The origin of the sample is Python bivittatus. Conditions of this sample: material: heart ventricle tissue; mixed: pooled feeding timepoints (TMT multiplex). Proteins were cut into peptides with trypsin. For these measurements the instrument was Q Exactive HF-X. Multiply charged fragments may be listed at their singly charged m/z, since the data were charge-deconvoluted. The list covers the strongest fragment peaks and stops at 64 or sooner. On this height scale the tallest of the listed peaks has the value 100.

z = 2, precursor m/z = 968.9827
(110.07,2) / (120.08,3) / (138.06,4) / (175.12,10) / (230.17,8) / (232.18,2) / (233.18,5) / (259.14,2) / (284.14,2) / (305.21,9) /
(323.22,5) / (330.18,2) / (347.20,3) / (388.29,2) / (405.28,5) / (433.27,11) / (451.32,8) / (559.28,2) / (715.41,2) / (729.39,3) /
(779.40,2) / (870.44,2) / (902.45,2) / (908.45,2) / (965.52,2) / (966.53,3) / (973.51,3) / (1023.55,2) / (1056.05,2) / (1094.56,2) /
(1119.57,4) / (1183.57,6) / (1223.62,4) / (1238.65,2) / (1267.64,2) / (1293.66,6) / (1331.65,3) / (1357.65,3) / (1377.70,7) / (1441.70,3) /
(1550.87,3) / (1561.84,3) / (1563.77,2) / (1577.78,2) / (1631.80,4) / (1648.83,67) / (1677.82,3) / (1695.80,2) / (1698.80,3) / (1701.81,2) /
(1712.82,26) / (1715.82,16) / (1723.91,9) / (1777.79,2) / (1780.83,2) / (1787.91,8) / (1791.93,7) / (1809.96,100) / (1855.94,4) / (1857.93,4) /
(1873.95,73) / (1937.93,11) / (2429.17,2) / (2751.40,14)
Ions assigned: {"immonium F": 120.08, "y1": 175.12, "y2-17": 259.14, "whole tag": 305.21, "y3-17": 330.18, "y3": 347.20, "a1": 405.28, "b1": 433.27, "b4-64": 715.41, "b4": 779.40, "b5": 908.45, "y8-64": 965.52, "y9-64": 1094.56, "b7-64": 1119.57, "b7": 1183.57, "y11-64": 1293.66, "y11": 1357.65}
Suggested sequence: (tmtpro)-QM(ox)AQEQFFLM(ox)ATR [probable]
PTMs: a TMTpro tag on the N-terminus, oxidation on M2 and oxidation on M10
Calculated monoisotopic mass: 1935.9507 Da
Bond coverage: 7 of 12
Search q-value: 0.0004
From protein: ubiquitinyl hydrolase 1 (LOC103062312, A0A9F2R306)
Neutral mass: 1935.951 Da
Residues the ladder does not order: A3-Q4, Q6-F7, F8-M10, A11-T12